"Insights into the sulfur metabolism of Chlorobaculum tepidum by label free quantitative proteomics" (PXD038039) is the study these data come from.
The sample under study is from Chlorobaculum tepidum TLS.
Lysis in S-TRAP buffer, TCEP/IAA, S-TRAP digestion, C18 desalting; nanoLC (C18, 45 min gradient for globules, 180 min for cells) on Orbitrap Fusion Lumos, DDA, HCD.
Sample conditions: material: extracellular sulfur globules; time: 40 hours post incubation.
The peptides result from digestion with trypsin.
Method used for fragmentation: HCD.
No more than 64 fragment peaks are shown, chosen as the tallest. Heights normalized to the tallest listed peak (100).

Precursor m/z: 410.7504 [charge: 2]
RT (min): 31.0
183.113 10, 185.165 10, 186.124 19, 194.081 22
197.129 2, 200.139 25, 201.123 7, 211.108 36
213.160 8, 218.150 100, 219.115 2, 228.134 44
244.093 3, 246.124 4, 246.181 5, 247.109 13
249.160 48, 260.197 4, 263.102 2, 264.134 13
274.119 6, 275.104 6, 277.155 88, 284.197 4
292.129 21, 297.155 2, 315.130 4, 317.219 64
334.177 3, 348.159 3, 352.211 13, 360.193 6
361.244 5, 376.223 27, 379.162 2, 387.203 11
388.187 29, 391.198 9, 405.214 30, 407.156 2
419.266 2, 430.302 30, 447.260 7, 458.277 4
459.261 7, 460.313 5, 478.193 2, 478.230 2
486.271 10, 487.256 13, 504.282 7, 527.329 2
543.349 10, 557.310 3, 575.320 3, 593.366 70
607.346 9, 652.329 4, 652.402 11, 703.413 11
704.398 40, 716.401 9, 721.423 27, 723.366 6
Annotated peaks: 218.150 (y2+), 317.219 (y3+), 430.302 (y4+), 593.366 (y5+), 721.423 (y6+), 228.134 (b2+), 391.198 (b3+), 504.282 (b4+), 201.123 (y2-NH3+), 704.398 (y6-NH3+), 211.108 (b2-NH3+), 486.271 (b4-H2O+), 487.256 (b4-NH3+), 200.139 (a2+), 185.165 (LV-CO internal), 213.160 (LV internal), 249.160 (YL-CO internal), 264.134 (QY-CO internal), 277.155 (YL internal), 284.197 (LVA internal), 292.129 (QY internal), 376.223 (YLV internal), 405.214 (QYL internal), 447.260 (YLVA internal)
Plausible peptides:
1. VQYLVAK [99%]
Modifications: none; Theoretical neutral mass: 819.4854 Da; Error: +1.0 ppm; Cleavages seen: 5 of 6; Protein match: DNA 3'-5' helicase (uvrD, Q8KFI3); Position in protein: 239-245; Taxon: Chlorobaculum tepidum